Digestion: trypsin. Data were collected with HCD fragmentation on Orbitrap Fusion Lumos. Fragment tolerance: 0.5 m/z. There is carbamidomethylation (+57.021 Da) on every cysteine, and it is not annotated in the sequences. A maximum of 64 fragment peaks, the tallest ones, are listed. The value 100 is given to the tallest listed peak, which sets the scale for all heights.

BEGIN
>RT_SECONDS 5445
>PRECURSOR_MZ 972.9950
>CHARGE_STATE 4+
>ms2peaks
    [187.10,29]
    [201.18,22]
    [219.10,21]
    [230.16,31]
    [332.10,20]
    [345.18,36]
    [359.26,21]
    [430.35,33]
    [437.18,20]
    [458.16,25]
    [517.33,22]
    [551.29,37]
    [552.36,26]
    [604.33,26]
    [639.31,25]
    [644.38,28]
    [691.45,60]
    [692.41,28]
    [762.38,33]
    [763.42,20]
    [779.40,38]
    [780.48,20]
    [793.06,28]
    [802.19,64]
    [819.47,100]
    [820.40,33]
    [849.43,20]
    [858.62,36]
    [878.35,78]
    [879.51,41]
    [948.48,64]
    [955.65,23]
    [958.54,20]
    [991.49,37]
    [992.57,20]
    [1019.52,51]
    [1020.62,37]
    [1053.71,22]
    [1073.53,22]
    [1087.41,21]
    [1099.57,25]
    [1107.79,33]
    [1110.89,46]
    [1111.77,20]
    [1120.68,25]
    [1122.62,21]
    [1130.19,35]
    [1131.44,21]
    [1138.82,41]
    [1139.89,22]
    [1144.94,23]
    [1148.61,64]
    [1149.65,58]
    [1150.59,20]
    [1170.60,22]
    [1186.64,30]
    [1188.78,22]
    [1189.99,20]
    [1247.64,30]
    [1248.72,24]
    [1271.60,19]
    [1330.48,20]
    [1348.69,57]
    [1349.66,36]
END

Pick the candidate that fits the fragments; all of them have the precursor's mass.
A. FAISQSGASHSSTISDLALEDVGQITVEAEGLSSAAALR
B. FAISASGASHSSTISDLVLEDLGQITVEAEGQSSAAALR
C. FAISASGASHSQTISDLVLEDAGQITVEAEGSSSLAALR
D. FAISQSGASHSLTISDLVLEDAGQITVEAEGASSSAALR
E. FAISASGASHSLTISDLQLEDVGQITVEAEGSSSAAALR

D, i.e. FAISQSGASHSLTISDLVLEDAGQITVEAEGASSSAALR.

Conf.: 0.99
Ion assignments: b(2) at 219.10, b(3) at 332.10, y(3) at 359.26, y(4) at 430.35, y(5) at 517.33, y(6) at 604.33, b(13)++ at 644.38, y(7) or b(7) at 691.45, y(8) or b(8) at 762.38, b(16)++ at 802.19, y(9) at 819.47, y(9) iso1 at 820.40, b(9) at 849.43, b(17)++ at 858.62, y(10) at 948.48, b(19)-H2O++ at 955.65, a(10) at 958.54, y(11) at 1019.52, y(11) iso1 at 1020.62, b(11) at 1073.53, y(22)++ at 1087.41, y(12) at 1148.61, y(12) iso1 at 1149.65, b(12) at 1186.64, y(13) at 1247.64, y(13) iso1 at 1248.72, b(25)++ at 1271.60, y(14) at 1348.69, y(14) iso1 at 1349.66